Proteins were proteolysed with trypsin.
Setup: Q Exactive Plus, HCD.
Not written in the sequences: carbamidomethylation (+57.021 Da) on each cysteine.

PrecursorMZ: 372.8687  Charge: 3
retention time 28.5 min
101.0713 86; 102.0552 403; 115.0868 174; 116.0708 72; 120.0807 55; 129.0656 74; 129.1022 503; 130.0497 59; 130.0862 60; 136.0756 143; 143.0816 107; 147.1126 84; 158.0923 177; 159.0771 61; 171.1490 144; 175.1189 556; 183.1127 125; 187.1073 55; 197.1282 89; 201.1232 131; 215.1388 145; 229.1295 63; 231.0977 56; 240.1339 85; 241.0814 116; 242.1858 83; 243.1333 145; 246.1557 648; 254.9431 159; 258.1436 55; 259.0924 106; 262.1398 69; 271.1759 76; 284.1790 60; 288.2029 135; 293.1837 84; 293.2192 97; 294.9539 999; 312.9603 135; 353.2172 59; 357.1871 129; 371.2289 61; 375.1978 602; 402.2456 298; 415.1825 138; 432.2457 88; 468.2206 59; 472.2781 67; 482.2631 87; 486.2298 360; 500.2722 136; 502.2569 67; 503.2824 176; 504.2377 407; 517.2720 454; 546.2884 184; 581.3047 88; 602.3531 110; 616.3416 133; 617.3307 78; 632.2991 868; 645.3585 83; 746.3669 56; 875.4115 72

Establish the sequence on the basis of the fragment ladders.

The neutral mass is 1115.584 Da for the 3+ precursor at m/z 372.8687.

y series (read from the C-terminus; start 19.018, water plus a proton):
y1 175.1189: +156.1011 = R
y2 246.1557: +71.0368 = A
y3 375.1978: +129.0421 = E
y4 504.2377: +129.0399 = E
y5 617.3307: +113.0930 = L/I
y6 746.3669: +129.0362 = E
y7 875.4115: +129.0446 = E
Gap between the last y ion and the whole peptide (MH+): 241.18 = a gap that could be K + L/I

The b series goes from the N-terminus, and its starting value is a proton (1.007):
b2 242.1858: +241.1785 = a gap that could be K + L/I
b3 371.2289: +129.0431 = E
b4 500.2722: +129.0433 = E

From these steps alone: (241.1785 Da)EELEEAR. Leu and Ile weigh the same, so both are written L.

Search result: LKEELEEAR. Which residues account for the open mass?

241.1785 Da is LK, whose residues add up to 241.179.
Whole peptide: calculated 1115.582 Da, measured 1115.584.

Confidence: confident
Marked peaks:
  175.1189 y1
  246.1557 y2
  375.1978 y3
  504.2377 y4
  617.3307 y5
  746.3669 y6
  875.4115 y7
  502.2569 y8^2
  242.1858 b2
  371.2289 b3
  500.2722 b4
  158.0923 y1-NH3
  229.1295 y2-NH3
  357.1871 y3-H2O
  486.2298 y4-H2O
  353.2172 b3-H2O
  482.2631 b4-H2O
  472.2781 a4
  102.0552 imm(E)